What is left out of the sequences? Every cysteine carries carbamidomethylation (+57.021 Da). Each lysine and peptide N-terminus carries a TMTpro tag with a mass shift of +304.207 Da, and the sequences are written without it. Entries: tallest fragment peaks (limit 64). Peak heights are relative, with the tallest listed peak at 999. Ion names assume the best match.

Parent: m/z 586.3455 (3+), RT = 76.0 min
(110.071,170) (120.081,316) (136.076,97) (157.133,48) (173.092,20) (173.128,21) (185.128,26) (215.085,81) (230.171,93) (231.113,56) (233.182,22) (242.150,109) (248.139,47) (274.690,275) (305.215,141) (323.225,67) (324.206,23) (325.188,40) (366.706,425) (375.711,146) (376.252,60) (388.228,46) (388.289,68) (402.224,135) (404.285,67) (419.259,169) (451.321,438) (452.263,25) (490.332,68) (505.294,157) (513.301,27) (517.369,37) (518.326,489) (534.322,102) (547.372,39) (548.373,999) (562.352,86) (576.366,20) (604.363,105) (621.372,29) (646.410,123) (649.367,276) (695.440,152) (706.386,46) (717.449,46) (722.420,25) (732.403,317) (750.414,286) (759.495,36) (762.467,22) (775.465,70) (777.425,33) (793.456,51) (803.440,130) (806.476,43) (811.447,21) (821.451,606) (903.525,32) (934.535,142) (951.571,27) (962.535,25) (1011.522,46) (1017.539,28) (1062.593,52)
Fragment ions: imm F at 120.081; int(AL-28) at 157.133; int(TA) at 173.092; int(AL) at 185.128; int(LQ) at 242.150; y2^2+ at 274.690; whole tag at 305.215; b1 at 419.259; y1 at 451.321; a2 at 490.332; b2 at 518.326; y2 at 548.373; a3 at 621.372; b3 at 649.367; y3 at 695.440; a4 at 722.420; b4-18 at 732.403; b4 at 750.414; a5 at 793.456; b5-18 at 803.440; y4-17 at 806.476; b5 at 821.451; b6 at 934.535; b7 at 1062.593
Candidate: NVMTALQFPK, very high, 99%
Mods: only the fixed ones | Molecular formula: C68[13C]14H135N15[15N]4O20S | Mass error: -3.2 ppm | Intensity explained: 65% | Backbone bonds with an ion: 9 of 9 | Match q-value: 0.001 | Protein match: DNA helicase B (HELB, Q8NG08) | Location: 207-216

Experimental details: Source species: Homo sapiens. Experimental condition: material: cells. Enzymatic digestion was performed using trypsin. The technique used to fragment the peptides was HCD.